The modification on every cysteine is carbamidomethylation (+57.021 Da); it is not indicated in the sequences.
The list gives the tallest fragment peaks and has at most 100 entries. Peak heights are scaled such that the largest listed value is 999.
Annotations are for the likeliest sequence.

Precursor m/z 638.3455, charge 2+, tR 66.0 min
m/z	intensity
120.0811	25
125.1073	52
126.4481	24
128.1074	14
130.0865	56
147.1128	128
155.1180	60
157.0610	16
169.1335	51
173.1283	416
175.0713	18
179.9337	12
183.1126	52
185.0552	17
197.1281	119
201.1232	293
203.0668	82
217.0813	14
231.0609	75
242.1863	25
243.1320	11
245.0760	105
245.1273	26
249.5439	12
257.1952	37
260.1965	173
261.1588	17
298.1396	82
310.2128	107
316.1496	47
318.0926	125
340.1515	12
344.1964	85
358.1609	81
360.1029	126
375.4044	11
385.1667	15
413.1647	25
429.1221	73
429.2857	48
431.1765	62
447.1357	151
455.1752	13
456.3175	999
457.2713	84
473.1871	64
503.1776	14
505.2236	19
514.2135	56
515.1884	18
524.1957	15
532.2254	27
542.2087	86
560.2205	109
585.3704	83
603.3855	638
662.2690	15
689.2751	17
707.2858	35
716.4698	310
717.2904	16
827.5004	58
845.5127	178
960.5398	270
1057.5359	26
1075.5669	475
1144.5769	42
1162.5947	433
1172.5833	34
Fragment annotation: {"147.1128": "y1 +K", "260.1965": "y2 +I", "456.3175": "y4 +PV", "603.3855": "y5 +F", "716.4698": "y6 +I", "845.5127": "y7 +E", "960.5398": "y8 +D", "1075.5669": "y9 +D", "1162.5947": "y10 +S", "201.1232": "b2 +LS", "316.1496": "b3 +D", "431.1765": "b4 +D", "560.2205": "b5 +E", "130.0865": "y1-NH3", "242.1863": "y2-H2O", "827.5004": "y7-H2O", "1144.5769": "y10-H2O", "183.1126": "b2-H2O", "298.1396": "b3-H2O", "413.1647": "b4-H2O", "542.2087": "b5-H2O", "173.1283": "a2", "532.2254": "a5", "169.1335": "internal PV-CO", "175.0713": "internal SD-CO", "185.0552": "internal SD-H2O", "197.1281": "internal PV", "203.0668": "internal SD", "217.0813": "internal DE-CO", "231.0609": "internal DD", "243.1320": "internal EI", "245.0760": "internal DE", "245.1273": "internal FP", "261.1588": "internal IF", "310.2128": "internal PVI", "318.0926": "internal SDD", "340.1515": "internal DEI-H2O", "344.1964": "internal FPV", "358.1609": "internal DEI", "360.1029": "internal DDE", "447.1357": "internal SDDE", "473.1871": "internal DDEI", "120.0811": "Imm-F"}
Assignment: LSDDEIFPVIK (99%)
Modifications: none; Chemical formula: C59H94N12O19; Calculated mass: 1274.6758 Da; Protein match: NADP-dependent oxidoreductase domain-containing protein (SMACR_00351, A0A8S8ZF76); Location: 26-36; Organism: Sordaria macrospora; Residues whose order the peaks leave open: P8-V9

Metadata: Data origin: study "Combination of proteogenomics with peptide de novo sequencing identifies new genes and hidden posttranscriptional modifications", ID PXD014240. The specimen is from Sordaria macrospora. Recorded for this sample: strain: R19027 (wild type); genotype: wild type; genome: PRJNA391581; material: mycelium; time: 7 days; medium: BMM liquid medium; method: trypsin digestion, pH 8. The sample was digested using trypsin.